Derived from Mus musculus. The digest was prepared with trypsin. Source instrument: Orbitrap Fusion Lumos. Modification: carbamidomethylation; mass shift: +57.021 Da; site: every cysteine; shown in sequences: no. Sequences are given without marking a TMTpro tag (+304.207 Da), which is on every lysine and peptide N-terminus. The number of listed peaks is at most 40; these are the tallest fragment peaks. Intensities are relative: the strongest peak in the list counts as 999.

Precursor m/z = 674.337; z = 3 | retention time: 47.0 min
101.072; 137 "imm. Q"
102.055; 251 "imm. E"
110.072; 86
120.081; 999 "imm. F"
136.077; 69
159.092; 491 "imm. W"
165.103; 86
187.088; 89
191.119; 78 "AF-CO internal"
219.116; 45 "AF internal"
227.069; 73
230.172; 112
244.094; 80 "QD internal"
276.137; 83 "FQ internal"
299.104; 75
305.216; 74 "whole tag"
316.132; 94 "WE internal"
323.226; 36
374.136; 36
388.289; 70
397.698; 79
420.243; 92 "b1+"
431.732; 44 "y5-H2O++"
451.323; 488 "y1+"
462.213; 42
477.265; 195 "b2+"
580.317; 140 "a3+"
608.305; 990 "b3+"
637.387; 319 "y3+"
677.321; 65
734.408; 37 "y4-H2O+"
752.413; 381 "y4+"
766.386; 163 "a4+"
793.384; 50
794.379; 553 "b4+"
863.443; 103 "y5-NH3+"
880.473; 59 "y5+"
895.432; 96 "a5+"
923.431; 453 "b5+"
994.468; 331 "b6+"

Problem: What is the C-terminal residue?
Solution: Lysine, i.e. K.

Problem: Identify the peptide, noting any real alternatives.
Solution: DGMWEAFQDGEK
Match confidence: 0.99

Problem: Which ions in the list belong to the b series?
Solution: b1, b2, b3, b4, b5 and b6.